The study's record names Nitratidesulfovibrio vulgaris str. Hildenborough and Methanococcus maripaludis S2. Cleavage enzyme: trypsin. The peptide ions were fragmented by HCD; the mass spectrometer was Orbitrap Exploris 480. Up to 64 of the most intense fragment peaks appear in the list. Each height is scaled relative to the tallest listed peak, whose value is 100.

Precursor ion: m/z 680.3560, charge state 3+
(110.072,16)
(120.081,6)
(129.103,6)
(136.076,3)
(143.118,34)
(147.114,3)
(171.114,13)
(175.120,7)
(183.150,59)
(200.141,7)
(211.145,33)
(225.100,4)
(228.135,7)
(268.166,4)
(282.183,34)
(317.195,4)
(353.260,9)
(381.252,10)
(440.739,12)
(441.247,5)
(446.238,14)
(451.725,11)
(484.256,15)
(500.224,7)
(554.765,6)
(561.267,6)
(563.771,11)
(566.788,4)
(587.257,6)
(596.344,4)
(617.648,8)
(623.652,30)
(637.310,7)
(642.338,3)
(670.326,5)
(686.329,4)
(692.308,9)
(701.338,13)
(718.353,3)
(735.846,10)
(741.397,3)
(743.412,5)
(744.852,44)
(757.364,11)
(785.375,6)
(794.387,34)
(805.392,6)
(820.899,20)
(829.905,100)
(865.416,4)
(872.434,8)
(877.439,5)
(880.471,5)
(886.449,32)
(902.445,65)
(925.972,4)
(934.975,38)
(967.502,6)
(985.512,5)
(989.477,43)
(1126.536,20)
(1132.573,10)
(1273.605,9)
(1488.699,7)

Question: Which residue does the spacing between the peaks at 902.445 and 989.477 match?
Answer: Subtraction gives 87.032, which matches the residue mass of serine (S) (87.032).

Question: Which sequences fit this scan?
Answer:
  AVPLAVSGAFHSPLMDEAAR (confidence 0.99)

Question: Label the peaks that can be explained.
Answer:
- imm H, 110.072
- imm F, 120.081
- a2, 143.118
- b2, 171.114
- y1, 175.120
- int. PL-CO, 183.150
- int. PL, 211.145
- int. HS, 225.100
- b3, 268.166
- int. PLA, 282.183
- y3, 317.195
- b4, 381.252
- y4, 446.238
- y8(2+), 451.725
- y10-H2O(2+), 554.765
- y5, 561.267
- y10(2+), 563.771
- y18(3+), 623.652
- y11(2+), 637.310
- y6, 692.308
- y13(2+), 701.338
- y14-H2O(2+), 735.846
- y14(2+), 744.852
- y15-H2O(2+), 785.375
- y15(2+), 794.387
- y7, 805.392
- y16-H2O(2+), 820.899
- y16(2+), 829.905
- y17-H2O(2+), 877.439
- y17(2+), 886.449
- y8, 902.445
- y18-H2O(2+), 925.972
- y18(2+), 934.975
- y9, 989.477
- y10, 1126.536
- y11, 1273.605
- y14, 1488.699